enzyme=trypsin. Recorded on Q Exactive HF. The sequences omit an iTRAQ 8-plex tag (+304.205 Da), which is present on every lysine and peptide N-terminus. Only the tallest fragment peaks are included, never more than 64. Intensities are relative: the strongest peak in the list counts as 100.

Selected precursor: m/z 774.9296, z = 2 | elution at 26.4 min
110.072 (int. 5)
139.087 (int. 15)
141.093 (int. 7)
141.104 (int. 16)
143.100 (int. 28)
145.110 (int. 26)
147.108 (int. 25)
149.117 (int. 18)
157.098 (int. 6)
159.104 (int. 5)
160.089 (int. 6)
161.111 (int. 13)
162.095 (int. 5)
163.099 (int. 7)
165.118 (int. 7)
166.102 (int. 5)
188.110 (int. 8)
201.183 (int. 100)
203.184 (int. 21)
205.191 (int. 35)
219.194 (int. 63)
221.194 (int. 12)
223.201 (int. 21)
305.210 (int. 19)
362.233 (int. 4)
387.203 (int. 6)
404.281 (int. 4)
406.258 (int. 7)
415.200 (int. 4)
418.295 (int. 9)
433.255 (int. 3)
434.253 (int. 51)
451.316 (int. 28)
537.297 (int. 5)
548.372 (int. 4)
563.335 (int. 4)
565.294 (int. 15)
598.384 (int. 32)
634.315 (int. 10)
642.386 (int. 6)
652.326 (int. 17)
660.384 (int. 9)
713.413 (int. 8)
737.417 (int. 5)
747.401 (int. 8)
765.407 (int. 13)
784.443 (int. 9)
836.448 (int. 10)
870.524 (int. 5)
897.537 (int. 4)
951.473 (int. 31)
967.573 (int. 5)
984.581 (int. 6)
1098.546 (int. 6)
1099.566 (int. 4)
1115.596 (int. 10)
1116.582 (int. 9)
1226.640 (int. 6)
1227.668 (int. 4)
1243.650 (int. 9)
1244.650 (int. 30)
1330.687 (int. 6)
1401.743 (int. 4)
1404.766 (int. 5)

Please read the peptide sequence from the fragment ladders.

Precursor m/z 774.9296 at 2+ works out to 1547.845 Da neutral mass.

The y-ion series, read from the C-terminus, with a start of 19.018 (water plus a proton):
y1 451.316: +432.298 = K(+304.21)
y2 598.384: +147.068 = F
y3 713.413: +115.029 = D
y4 784.443: +71.030 = A
y5 897.537: +113.094 = L/I
y6 984.581: +87.044 = S
From the end of the y ladder to the whole peptide (MH+): 564.27 = a gap (could be E + M, after taking off the terminal +304.21, in either order)

Reading from the N-terminal end, the b series starts at a proton (1.007):
b1 434.253: +433.246 = E with the terminal +304.21
b2 565.294: +131.041 = M
b3 652.326: +87.032 = S
b4 765.407: +113.081 = L/I
b5 836.448: +71.041 = A
b6 951.473: +115.025 = D
b7 1098.546: +147.073 = F
Step from the final b ion to the whole peptide (MH+ - H2O): 432.30 = K(+304.21)

Matched to EMSLADFK, 1547.848 Da calc. The mass differences alone cannot distinguish L from I.

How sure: almost certain
Ion assignments: intact tag (305.210); a1 (406.258); b1 (434.253); y1 (451.316); a2 (537.297); b2 (565.294); y2 (598.384); b3-H2O (634.315); b3 (652.326); y3 (713.413); a4 (737.417); b4-H2O (747.401); b4 (765.407); y4 (784.443); b5 (836.448); y5 (897.537); b6 (951.473); y6 (984.581); b7 (1098.546); y7 (1115.596)